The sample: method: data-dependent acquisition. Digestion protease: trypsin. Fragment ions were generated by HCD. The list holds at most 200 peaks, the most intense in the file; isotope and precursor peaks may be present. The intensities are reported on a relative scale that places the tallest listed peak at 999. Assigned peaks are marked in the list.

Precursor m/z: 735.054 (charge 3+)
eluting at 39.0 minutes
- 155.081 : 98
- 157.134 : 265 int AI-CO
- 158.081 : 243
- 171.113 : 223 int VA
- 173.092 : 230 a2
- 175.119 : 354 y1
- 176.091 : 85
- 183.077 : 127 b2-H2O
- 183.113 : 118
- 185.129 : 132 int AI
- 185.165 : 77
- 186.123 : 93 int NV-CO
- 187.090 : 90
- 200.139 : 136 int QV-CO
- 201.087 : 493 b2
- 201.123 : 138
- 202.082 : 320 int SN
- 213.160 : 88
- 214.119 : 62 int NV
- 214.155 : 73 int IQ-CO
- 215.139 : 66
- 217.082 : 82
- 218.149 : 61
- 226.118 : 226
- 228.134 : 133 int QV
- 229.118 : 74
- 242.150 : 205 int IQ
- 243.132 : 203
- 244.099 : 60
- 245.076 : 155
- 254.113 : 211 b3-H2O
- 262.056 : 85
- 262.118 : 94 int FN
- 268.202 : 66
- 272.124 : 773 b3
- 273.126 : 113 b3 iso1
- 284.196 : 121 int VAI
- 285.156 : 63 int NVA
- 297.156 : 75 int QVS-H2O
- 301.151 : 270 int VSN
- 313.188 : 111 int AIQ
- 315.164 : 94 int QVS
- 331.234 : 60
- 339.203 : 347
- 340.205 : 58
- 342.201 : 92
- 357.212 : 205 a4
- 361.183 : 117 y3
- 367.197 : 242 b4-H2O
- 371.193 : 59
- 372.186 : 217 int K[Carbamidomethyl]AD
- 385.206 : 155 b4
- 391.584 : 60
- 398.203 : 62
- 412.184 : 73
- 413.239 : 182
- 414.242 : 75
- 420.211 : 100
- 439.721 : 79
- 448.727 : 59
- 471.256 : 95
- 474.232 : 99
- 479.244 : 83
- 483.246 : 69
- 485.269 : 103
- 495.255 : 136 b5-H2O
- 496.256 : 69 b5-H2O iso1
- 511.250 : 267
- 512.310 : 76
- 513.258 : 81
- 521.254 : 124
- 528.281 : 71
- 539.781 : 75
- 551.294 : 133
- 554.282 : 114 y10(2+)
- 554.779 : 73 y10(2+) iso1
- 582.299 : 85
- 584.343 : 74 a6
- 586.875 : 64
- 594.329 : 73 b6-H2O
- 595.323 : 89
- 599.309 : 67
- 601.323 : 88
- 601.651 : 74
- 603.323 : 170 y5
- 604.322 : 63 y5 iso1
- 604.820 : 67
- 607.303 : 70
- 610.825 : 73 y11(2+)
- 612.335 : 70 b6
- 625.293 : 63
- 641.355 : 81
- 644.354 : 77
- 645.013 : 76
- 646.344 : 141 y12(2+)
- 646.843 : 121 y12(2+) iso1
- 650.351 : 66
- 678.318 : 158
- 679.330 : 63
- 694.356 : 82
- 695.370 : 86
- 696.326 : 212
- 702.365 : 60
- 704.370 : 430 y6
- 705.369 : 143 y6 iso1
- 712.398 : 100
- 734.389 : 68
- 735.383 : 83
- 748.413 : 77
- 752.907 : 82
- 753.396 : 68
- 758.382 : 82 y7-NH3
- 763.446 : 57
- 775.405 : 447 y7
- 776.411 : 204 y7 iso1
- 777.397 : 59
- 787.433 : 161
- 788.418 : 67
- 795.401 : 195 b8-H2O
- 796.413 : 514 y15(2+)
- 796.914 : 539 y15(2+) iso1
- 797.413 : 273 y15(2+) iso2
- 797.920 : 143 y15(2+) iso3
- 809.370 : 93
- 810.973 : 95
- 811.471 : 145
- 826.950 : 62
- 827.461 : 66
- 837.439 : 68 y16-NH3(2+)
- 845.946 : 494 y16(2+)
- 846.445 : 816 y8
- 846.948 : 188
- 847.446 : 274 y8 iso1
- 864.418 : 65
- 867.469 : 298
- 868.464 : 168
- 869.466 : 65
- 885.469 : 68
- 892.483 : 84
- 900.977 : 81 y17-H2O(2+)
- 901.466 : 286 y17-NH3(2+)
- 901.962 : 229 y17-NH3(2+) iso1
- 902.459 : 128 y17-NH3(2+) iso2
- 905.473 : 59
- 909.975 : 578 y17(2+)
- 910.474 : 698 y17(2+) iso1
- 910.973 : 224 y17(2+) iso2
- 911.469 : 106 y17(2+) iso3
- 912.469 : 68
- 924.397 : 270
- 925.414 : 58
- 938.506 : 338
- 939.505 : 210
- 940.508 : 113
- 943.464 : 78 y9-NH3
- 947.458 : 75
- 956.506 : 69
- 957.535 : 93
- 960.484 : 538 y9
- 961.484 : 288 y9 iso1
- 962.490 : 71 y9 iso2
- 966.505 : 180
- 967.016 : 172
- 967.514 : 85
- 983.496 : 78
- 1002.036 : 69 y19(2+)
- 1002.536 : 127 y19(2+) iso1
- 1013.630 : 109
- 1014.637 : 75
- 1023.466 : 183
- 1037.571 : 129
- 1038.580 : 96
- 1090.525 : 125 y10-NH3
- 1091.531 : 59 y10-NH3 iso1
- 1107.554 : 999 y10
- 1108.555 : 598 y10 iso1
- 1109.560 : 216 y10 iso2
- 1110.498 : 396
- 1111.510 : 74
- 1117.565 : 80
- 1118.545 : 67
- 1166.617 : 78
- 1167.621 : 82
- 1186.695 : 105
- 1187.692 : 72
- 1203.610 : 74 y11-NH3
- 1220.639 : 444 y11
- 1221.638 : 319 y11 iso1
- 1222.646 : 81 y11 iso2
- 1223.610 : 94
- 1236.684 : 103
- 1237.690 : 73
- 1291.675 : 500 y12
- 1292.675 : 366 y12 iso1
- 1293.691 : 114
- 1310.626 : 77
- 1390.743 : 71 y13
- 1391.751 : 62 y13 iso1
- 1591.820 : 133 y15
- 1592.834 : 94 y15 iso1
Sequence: EAAIQVSNVAIFNAATGK[Carbamidomethyl]ADR (70%); alternatively none of these (30%)
Measured neutral mass: 2202.140 Da